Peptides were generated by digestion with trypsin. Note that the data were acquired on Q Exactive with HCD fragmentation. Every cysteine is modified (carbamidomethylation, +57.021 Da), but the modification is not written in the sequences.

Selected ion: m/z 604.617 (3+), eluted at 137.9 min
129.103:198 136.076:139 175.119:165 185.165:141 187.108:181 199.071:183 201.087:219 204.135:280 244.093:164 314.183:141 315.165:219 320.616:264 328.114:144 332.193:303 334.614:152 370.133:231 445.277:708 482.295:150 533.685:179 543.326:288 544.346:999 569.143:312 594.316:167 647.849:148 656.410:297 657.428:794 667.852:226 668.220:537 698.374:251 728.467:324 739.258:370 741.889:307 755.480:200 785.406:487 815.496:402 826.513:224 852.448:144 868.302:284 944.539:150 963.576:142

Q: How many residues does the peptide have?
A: It has 16 residues.

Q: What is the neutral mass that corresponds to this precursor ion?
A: The expression (m/z − 1.00728) × 3 evaluates to 1810.829 Da.

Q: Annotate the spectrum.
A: 204.14 -> y2; 332.19 -> y3; 445.28 -> y4; 544.35 -> y5; 657.43 -> y6; 728.47 -> y7; 815.50 -> y8; 944.54 -> y9; 668.22 -> b5; 739.26 -> b6; 868.30 -> b7; 129.10 -> y1-H2O; 187.11 -> y2-NH3; 314.18 -> y3-H2O; 315.17 -> y3-NH3; 201.09 -> internal-AE

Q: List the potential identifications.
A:
1. CTCM[Oxidation]VAEESAIVLQGK - very strong, 99%

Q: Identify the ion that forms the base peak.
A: At m/z 544.346: y5, corresponding to the last 5 residues (VLQGK), charge 1+.

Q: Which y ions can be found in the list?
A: y2, y3, y4, y5, y6, y7, y8 and y9.

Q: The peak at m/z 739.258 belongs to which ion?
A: The ion observed at m/z 739.258 is b6. It represents the first 6 residues (CTCMVA), charge 1+.

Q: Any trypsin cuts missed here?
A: Count: 0.